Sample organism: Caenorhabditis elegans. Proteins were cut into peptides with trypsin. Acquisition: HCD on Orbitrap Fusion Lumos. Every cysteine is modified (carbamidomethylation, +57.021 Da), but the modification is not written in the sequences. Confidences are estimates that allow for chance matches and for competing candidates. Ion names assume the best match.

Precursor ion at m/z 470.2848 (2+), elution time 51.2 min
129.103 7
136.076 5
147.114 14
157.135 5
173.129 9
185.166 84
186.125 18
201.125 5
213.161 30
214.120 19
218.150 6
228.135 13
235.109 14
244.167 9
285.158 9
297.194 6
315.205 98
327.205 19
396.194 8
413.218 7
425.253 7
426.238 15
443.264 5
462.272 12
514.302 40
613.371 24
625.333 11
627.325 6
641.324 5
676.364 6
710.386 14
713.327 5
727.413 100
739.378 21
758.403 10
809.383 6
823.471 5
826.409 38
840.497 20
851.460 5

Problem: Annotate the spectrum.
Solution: y1 (147.114) | y2 (218.150) | y3 (315.205) | y4 (443.264) | y5 (514.302) | y6 (613.371) | y7 (727.413) | y8 (840.497) | b2 (213.161) | b3 (327.205) | y1-H2O (129.103) | y2-NH3 (201.125) | y3-H2O (297.194) | y4-H2O (425.253) | y4-NH3 (426.238) | y7-NH3 (710.386) | y8-NH3 (823.471) | a2 (185.166) | int(NV-CO) (186.125) | int(NV) (214.120) | int(LN) (228.135) | int(NVA) (285.158) | int(NVAQ) (413.218)

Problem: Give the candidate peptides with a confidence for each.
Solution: VLNVAQPAK (prob. 99%)